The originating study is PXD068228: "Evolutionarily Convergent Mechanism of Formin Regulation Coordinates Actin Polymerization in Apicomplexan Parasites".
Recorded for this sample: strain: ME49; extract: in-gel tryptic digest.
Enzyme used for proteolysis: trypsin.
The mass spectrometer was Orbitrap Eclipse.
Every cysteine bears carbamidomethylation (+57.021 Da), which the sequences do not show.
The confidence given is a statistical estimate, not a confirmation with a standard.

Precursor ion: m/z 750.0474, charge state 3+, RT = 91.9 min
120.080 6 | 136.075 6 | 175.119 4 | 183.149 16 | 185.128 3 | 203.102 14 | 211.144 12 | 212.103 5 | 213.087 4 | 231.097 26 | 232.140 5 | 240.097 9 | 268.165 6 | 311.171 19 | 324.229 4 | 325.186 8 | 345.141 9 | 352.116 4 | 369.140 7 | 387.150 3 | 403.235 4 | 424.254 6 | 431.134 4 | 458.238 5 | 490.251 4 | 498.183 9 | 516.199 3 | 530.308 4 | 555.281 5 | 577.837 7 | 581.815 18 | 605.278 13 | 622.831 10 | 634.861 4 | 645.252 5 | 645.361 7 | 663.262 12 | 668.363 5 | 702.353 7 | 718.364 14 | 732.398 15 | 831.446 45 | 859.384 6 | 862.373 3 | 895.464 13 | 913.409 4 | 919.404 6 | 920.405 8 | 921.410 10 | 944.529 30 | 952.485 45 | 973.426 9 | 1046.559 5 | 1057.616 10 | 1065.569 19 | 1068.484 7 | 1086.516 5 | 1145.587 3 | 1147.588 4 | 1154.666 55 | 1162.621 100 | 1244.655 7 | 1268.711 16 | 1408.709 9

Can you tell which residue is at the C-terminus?
The residue is arginine (R).

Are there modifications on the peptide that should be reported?
Negative.

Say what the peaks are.
175.12 y1 | 732.40 y6 | 895.46 y7 | 952.49 y8 | 1065.57 y9 | 1162.62 y10 | 581.82 y10^2+ | 387.15 b3 | 516.20 b4 | 663.26 b5 | 859.38 b7 | 973.43 b8 | 1086.52 b9 | 1145.59 y10-NH3 | 240.10 b2-H2O | 369.14 b3-H2O | 498.18 b4-H2O | 645.25 b5-H2O | 183.15 int(IP-CO) | 211.14 int(IP) | 268.17 int(PLG) | 311.17 int(PVN) | 324.23 int(IPL) | 325.19 int(NIP) | 424.25 int(PVNI) | 458.24 int(FPVN) | 120.08 imm F | 136.08 imm Y

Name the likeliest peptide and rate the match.
EQEEFPVNIPLGYSTQQLR (0.99)

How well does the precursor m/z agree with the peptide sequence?
That is an error of +1.4 ppm, since the calculated m/z is 750.0463.

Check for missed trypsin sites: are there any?
Missed sites: 0.